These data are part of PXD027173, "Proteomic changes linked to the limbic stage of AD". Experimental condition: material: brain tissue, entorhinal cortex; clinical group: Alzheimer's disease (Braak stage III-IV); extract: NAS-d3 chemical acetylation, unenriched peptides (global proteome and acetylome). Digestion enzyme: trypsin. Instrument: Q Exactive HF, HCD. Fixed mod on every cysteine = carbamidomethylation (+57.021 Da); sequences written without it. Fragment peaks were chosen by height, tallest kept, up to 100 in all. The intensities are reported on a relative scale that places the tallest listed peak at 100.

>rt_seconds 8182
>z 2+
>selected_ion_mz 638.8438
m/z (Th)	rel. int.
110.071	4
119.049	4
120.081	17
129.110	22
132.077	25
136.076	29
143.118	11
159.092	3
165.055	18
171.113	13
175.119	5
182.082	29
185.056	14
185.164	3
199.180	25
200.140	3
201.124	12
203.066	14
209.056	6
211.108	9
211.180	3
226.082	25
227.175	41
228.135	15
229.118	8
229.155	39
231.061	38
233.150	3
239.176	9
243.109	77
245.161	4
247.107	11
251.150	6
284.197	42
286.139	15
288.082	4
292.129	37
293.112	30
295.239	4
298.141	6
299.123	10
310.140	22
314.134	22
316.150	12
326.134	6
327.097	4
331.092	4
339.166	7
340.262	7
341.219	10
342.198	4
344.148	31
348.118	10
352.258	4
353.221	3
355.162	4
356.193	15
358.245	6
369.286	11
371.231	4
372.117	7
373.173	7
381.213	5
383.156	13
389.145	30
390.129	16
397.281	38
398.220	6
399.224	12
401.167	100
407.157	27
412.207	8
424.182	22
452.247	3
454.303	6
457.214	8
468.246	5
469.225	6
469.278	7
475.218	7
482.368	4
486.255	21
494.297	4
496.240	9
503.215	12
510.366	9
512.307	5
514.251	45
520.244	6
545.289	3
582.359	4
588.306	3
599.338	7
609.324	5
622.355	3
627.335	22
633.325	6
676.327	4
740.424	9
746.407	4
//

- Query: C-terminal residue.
  That is tyrosine (Y).

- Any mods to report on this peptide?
  Modifications to report: none.

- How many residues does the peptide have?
  Residue count: 11.

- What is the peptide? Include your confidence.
  - DDIGIILINQY - 99%

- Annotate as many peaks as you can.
  136.076 -> Imm-Y, 182.082 -> y1, 203.066 -> a2, 231.061 -> b2, 284.197 -> int. IGI, 286.139 -> int. DIG, 292.129 -> y2-H2O, 293.112 -> y2-NH3, 310.140 -> y2, 316.150 -> a3, 326.134 -> b3-H2O, 340.262 -> int. IIL, 341.219 -> int. LIN, 344.148 -> b3, 356.193 -> int. INQ, 373.173 -> a4, 383.156 -> b4-H2O, 397.281 -> int. IGII, 399.224 -> int. DIGI, 401.167 -> b4, 407.157 -> y3-NH3, 424.182 -> y3, 454.303 -> int. ILIN, 469.278 -> int. LINQ, 486.255 -> a5, 496.240 -> b5-H2O, 514.251 -> b5, 520.244 -> y4-NH3, 599.338 -> a6, 609.324 -> b6-H2O, 627.335 -> b6, 633.325 -> y5-NH3, 740.424 -> b7, 746.407 -> y6-NH3

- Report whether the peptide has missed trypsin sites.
  No, none.